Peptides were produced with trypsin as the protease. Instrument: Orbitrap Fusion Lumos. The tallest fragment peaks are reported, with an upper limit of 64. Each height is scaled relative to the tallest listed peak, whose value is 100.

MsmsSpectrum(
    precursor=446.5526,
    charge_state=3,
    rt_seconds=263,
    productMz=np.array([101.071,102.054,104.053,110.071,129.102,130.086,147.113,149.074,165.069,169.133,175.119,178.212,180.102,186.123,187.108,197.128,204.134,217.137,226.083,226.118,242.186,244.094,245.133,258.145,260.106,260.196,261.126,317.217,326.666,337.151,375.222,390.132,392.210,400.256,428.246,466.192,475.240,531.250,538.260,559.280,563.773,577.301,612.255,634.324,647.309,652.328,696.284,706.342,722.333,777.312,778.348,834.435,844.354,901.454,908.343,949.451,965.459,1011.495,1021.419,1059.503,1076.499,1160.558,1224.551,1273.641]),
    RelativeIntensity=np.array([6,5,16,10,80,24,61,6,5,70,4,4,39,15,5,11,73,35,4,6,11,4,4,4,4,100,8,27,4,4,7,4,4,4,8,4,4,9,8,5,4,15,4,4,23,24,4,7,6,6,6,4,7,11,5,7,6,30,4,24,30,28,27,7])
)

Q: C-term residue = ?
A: Lysine [K].

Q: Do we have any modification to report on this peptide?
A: Yes, record oxidation on M2.

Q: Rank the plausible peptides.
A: LM(ox)QDKEEMIGK (99%)

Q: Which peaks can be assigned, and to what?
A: 147.113 y1, 204.134 y2, 317.217 y3, 577.301 y5, 706.342 y6, 834.435 y7, 949.451 y8, 475.240 y8++, 1224.551 y10, 261.126 b2, 1021.419 b8, 129.102 y1-H2O, 130.086 y1-NH3, 186.123 y2-H2O, 187.108 y2-NH3, 1059.503 y9-H2O, 1160.558 y10-CH4SO, 197.128 b2-CH4SO, 390.132 internal-EEM, 101.071 imm Q, 102.054 imm E, 104.053 imm M

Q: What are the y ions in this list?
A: y1, y2, y3, y5, y6, y7, y8 and y10.

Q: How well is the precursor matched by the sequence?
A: The error is -0.5 ppm relative to the theoretical m/z of 446.5528.

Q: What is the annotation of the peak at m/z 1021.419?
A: Ion b8 is the peak at m/z 1021.419: the first 8 residues (LMQDKEEM), charge 1+.